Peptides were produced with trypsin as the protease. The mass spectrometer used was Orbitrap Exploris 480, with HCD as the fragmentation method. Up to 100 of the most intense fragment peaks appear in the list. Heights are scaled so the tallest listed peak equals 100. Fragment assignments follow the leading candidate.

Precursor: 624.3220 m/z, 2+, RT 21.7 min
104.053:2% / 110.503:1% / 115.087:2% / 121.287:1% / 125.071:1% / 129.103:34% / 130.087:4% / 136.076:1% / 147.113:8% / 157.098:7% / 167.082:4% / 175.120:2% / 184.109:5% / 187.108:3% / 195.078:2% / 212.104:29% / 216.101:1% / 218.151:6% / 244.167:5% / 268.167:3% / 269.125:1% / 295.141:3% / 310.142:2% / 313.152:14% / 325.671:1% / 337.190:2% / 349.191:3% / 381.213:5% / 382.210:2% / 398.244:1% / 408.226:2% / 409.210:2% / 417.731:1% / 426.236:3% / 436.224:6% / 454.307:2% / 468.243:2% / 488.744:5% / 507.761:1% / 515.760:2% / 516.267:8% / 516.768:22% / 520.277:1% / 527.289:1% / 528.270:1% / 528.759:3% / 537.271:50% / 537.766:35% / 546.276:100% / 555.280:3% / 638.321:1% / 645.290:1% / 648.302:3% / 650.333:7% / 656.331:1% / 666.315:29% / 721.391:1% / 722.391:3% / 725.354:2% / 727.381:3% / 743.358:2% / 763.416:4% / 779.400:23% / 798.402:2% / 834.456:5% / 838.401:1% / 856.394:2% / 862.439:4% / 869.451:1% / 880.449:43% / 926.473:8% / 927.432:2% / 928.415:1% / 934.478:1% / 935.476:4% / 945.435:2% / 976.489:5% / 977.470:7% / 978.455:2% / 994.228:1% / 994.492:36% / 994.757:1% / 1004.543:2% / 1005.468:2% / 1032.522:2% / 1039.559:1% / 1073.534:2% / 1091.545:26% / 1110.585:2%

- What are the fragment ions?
  y_10^2 546.276
y_5 537.271
y_8 880.449
y_9 994.492
y_10-NH3^2 537.766
a_2 129.103
int. PN 212.104
y_6 666.315
y_10 1091.545
y_7 779.400
int. PNT 313.152
y_1 147.113
b_2 157.098
y_9-NH3 977.470
y_4 436.224
y_2 218.151
int. PN-CO 184.109
y_9-H2O 976.489
y_9-H2O^2 488.744
y_8-H2O 862.439
y_1-NH3 130.087
int. PNT-H2O 295.141
int. PNTLE 555.280
y_6-H2O 648.302
y_3 349.191
int. PNTL 426.236
immonium M 104.053
y_10-H2O 1073.534
int. NT 216.101
int. PNTLET 656.331

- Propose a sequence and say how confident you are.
  GVPNTLETSMAK
Estimated confidence: confident, 99%
Likely also present: IVRAGDDAAGLAISEKMR (3+, m/z 625.01): y_1 175.120, y_5 650.333, b_7 727.381, y_6 763.416, y_7 834.456, b_9 869.451, b_10 926.473, b_11 1039.559